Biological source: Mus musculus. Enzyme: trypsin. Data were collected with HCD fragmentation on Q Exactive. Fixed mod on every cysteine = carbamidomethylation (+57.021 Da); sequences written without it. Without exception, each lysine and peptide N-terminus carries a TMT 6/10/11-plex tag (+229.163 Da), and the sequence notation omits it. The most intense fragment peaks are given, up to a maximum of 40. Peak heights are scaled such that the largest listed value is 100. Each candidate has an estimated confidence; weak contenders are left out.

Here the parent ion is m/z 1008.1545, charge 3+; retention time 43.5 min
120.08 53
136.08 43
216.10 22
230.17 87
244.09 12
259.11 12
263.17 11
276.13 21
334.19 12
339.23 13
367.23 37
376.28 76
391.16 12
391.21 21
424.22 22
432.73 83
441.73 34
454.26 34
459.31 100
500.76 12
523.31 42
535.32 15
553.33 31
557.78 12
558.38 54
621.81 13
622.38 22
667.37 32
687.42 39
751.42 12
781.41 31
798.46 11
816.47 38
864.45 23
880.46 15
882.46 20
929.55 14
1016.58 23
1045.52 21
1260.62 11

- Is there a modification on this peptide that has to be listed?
  Yes. Modification list: oxidation on M20.

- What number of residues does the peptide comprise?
  The peptide is 21 residues long.

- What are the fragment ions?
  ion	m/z
imm F	120.08
imm Y	136.08
int. NT	216.10
cleaved tag	230.17
int. QD	244.09
int. QF	276.13
b4++	334.19
a1	339.23
b1	367.23
y1	376.28
int. FQD	391.16
b5++	391.21
b6-H2O++	432.73
b6++	441.73
b2	454.26
y2-CH4SO	459.31
y2	523.31
b3-H2O	535.32
b3	553.33
b8-H2O++	557.78
y3-CH4SO	558.38
b9-H2O++	621.81
y3	622.38
b4	667.37
y4-CH4SO	687.42
y4	751.42
b5	781.41
y5-CH4SO	816.47
b6-H2O	864.45
y5	880.46
b6	882.46
y6-CH4SO	929.55
y7-CH4SO	1016.58
b7	1045.52
b9	1260.62

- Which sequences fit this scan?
  HSVNNTYSQFQDEYSLEEVM[Oxidation]K
Reliability: 99%
Runners-up: none

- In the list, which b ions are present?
  b1, b2, b3, b4, b5, b6, b7 and b9.

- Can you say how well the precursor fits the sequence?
  Calc. m/z 1008.1550, error -0.5 ppm.

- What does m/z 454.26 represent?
  m/z: 454.26 | Ion: b2 | Description: the first 2 residues (HS), charge 1+

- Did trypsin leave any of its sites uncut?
  Missed cleavages: none.